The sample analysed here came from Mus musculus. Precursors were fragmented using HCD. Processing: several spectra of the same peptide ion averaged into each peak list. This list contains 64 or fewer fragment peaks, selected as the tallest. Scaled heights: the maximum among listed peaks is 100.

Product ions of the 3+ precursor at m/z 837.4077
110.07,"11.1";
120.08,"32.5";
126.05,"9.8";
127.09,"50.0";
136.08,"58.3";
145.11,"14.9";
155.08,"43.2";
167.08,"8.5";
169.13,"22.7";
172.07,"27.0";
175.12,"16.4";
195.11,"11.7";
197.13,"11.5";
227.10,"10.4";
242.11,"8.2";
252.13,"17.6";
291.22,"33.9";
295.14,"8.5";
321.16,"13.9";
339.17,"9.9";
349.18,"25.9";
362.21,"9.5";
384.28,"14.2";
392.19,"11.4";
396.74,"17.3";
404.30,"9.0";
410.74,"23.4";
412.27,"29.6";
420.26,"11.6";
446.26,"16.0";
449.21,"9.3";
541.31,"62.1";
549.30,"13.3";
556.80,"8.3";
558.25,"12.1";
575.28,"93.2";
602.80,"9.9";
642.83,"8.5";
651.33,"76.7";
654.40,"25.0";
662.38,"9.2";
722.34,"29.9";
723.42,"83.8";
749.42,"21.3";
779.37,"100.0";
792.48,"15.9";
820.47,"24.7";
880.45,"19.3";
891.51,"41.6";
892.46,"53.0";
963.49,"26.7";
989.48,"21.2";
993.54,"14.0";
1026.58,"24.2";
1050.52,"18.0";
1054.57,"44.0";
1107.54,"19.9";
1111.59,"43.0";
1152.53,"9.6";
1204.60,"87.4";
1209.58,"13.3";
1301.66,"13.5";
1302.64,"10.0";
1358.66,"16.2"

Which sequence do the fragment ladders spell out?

For the precursor at m/z 837.4077 in charge state 3+, the neutral mass is 2509.201 Da.

y-ion ladder, read starting at the C-terminus, from H2O plus a proton (19.018):
y1 175.12: +156.10 = R
y3 349.18: +174.06 = a mass that would fit A + C, or S + S
y5 575.28: +226.10 = a mass that would fit E + P
y6 722.34: +147.06 = F
y7 779.37: +57.03 = G
y8 892.46: +113.09 = L/I
y9 963.49: +71.03 = A
y10 1050.52: +87.03 = S
y11 1107.54: +57.02 = G
y12 1204.60: +97.06 = P
y13 1301.66: +97.06 = P
y14 1358.66: +57.00 = G
Step from the final y ion to the whole peptide (MH+): 1151.55 = a stretch of undetermined residues

b ladder as read from the N-terminus, with a proton (1.007) as the base:
b 412.27: +411.26 = a stretch of undetermined residues
b 541.31: +129.04 = E
b 654.40: +113.09 = L/I
b 989.48: +335.08 = a stretch of undetermined residues
b 1152.53: +163.05 = Y

The steps fix {411.26}EL{335.08}YGPPGSALGF{226.10}{174.06}R, where a mass stands for residues that they leave open. L stands for leucine or isoleucine, which have the same mass.

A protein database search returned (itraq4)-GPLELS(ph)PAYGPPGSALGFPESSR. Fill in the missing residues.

(itraq4)-GPL accounts for the 411.26 gap (calc. 411.260).
S(ph)PA accounts for the 335.08 gap (calc. 335.088).
PE accounts for the 226.10 gap (calc. 226.095).
SS accounts for the 174.06 gap (calc. 174.064).
Peptide mass: 2509.201 Da (calculated).

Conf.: confident, 99%
Annotated peaks: 120.08 -> F immonium; 127.09 -> GP-CO internal; 136.08 -> Y immonium; 145.11 -> intact tag; 155.08 -> GP internal; 175.12 -> y1; 195.11 -> PP internal; 227.10 -> PE internal; 242.11 -> PGS internal; 252.13 -> GPP internal; 339.17 -> PPGS internal; 349.18 -> y3; 384.28 -> a3; 412.27 -> b3; 541.31 -> b4; 558.25 -> y5-NH3; 575.28 -> y5; 602.80 -> y12²⁺; 642.83 -> y13-NH3²⁺; 651.33 -> y13²⁺; 654.40 -> b5; 722.34 -> y6; 723.42 -> b6-H3PO4; 779.37 -> y7; 820.47 -> b7-H3PO4; 891.51 -> b8-H3PO4; 892.46 -> y8; 963.49 -> y9; 989.48 -> b8; 1050.52 -> y10; 1054.57 -> b9-H3PO4; 1107.54 -> y11; 1111.59 -> b10-H3PO4; 1152.53 -> b9; 1204.60 -> y12; 1209.58 -> b10; 1301.66 -> y13; 1302.64 -> y13+i; 1358.66 -> y14